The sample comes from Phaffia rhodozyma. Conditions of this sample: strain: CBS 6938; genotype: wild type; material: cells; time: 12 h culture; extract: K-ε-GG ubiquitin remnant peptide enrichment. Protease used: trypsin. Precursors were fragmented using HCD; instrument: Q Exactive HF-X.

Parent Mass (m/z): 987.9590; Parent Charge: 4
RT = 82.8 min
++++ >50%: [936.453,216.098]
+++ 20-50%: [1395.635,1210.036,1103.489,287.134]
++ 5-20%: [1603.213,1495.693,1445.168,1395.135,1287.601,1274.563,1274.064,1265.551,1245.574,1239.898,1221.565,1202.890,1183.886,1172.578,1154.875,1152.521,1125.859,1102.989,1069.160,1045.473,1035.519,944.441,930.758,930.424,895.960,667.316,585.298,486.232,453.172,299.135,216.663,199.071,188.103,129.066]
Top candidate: TNAGGSSGLSQTVK(+114.04)QDVDSDEQETLDHVPTAGSYNAR
Est. probability: 0.90
Precursor mass error: +1.6 ppm
Explained intensity: 74%
Cleavages seen: 14 of 36
Source protein: Pal1 cell morphology (A0A0F7SGK9)
Residues: 330-366
Organism: Phaffia rhodozyma
Order taken from the database: T1-N2, G4-V13, S19-D20, E21-L25, P29-A31, G32-R37
Labelled peaks: [(129.07, "int. AG"), (188.10, "a2"), (199.07, "b2-NH3"), (216.10, "b2"), (287.13, "b3"), (486.23, "int. K(+114.04)QD"), (585.30, "int. VK(+114.04)QD"), (667.32, "y6"), (936.45, "y9"), (944.44, "y17 2+"), (1035.52, "y10"), (1045.47, "y19 2+"), (1102.99, "y20 2+"), (1103.49, "y20 2+ isotope"), (1152.52, "y21 2+"), (1172.58, "y11"), (1210.04, "y22 2+"), (1221.57, "y34 3+"), (1265.55, "y23-NH3 2+"), (1274.06, "y23 2+"), (1274.56, "y23 2+ isotope"), (1287.60, "y12"), (1395.14, "y24 2+"), (1395.64, "y24 2+ isotope")]